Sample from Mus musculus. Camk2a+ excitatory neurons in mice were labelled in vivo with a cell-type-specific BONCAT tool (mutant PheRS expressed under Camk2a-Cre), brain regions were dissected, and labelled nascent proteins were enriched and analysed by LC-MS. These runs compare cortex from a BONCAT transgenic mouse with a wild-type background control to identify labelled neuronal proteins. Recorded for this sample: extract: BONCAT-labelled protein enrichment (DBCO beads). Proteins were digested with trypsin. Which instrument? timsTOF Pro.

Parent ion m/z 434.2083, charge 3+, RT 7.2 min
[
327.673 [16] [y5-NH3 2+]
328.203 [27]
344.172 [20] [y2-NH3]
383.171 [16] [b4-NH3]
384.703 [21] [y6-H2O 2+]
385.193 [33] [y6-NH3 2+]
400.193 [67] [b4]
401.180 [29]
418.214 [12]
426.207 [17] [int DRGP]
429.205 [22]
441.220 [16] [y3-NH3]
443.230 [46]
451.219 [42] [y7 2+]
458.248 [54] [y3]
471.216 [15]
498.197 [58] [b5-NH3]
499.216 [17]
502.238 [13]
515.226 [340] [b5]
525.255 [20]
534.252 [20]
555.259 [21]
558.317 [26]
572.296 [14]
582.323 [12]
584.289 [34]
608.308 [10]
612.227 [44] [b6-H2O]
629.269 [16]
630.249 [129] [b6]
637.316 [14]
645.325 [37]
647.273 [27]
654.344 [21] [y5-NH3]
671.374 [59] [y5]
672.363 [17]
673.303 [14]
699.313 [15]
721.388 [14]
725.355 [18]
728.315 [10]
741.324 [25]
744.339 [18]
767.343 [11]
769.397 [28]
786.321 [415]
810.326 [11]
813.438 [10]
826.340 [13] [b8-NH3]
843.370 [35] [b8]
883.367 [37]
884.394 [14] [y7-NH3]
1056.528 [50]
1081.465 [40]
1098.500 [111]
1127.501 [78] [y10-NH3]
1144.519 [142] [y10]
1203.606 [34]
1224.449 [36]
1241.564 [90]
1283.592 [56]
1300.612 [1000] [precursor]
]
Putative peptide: RGADDDRGPWR (prob. 99%)
Molecular formula: C53H81N21O18
Calculated mass: 1299.6068 Da
Precursor mass error: -2.9 ppm
Measured neutral mass: 1299.603 Da